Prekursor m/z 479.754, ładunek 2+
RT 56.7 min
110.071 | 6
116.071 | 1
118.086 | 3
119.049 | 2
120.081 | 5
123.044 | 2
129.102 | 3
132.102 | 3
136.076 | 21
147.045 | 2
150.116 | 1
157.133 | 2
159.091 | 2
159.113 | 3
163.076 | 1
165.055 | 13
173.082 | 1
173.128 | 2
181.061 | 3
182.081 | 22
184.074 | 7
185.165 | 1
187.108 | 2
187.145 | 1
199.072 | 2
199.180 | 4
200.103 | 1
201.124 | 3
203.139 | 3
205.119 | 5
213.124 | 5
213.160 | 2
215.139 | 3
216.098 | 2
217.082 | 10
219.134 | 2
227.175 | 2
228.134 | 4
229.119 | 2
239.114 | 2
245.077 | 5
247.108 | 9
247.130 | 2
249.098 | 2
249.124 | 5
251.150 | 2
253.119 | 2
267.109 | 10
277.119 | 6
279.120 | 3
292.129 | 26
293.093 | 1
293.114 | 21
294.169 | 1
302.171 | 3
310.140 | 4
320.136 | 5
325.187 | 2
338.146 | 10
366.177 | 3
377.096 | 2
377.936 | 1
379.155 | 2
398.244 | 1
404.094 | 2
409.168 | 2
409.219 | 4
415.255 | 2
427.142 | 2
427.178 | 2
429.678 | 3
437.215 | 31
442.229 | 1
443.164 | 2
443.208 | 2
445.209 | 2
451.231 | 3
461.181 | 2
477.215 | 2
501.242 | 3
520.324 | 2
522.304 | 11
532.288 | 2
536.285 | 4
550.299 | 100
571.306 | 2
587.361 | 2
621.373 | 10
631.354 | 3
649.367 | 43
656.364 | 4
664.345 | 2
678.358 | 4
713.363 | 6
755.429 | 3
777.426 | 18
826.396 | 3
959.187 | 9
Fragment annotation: 182.081 is y1, 310.140 is y2, 267.109 is b2, 338.146 is b3, 437.215 is b4, 550.299 is b5, 649.367 is b6, 325.187 is b6²⁺, 777.426 is b7, 292.129 is y2-H2O, 293.114 is y2-NH3, 249.098 is b2-H2O, 320.136 is b3-H2O, 532.288 is b5-H2O, 631.354 is b6-H2O, 239.114 is a2, 409.219 is a4, 522.304 is a5, 621.373 is a6, 185.165 is internal VL-CO, 213.160 is internal VL, 228.134 is internal VQ, 110.071 is imm(H), 136.076 is imm(Y)
Peptide call: HEAVLVQY (confident, 99%)
PTMs: none | Elemental formula: C44H67N11O13 | Calculated mass: 957.4920 Da | Share of listed intensity explained: 62% | Cleavages seen: 6 of 7 | Neutral mass: 957.493 Da

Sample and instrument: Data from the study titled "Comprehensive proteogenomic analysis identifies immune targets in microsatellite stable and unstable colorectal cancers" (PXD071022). Sample from Homo sapiens. Sample details: material: primary tumor tissue (large intestine); clinical group: colorectal adenocarcinoma; extract: HLA class I peptides (W6/32 immunoprecipitation). Was there a digestion step? No, the peptides were measured without protease treatment. Recorded on Orbitrap Ascend.